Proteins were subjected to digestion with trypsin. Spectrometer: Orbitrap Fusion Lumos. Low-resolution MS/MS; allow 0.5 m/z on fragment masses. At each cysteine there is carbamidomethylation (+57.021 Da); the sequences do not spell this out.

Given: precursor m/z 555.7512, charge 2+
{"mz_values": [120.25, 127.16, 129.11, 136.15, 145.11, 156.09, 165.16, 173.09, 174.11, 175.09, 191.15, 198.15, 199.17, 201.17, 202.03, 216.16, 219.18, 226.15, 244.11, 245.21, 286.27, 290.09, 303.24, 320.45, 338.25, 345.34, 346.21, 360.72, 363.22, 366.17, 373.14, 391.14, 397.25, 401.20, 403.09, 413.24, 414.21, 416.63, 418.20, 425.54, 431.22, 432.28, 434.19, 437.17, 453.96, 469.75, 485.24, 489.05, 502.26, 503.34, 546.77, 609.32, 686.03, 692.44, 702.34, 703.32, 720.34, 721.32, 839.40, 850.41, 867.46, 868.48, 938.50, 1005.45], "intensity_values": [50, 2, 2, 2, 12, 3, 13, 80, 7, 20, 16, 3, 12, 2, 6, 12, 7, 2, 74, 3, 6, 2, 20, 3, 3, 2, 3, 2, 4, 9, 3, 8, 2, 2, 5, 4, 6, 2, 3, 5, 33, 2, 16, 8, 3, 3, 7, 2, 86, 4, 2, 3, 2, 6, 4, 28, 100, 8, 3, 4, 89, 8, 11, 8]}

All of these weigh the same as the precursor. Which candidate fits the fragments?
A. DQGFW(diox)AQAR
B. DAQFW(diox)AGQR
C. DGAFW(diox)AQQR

Answer: C, DGAFW(diox)AQQR. How many b and y ions match? 4 for A, 4 for B and 14 for C.

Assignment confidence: 0.90
Explained peaks: [(120.25, "imm F"), (145.11, "a2"), (173.09, "b2"), (175.09, "y1"), (216.16, "a3"), (226.15, "b3-H2O"), (244.11, "b3"), (303.24, "y2"), (360.72, "y5(2+)"), (373.14, "b4-H2O"), (391.14, "b4"), (413.24, "y3-H2O"), (414.21, "y3-NH3"), (431.22, "y3"), (432.28, "y3 13C"), (434.19, "y6(2+)"), (469.75, "y7(2+)"), (485.24, "y4-NH3"), (502.26, "y4"), (503.34, "y4 13C"), (546.77, "precursor-H2O(2+)"), (609.32, "b5"), (702.34, "y5-H2O"), (703.32, "y5-NH3"), (720.34, "y5"), (721.32, "y5 13C"), (850.41, "y6-NH3"), (867.46, "y6"), (868.48, "y6 13C"), (938.50, "y7")]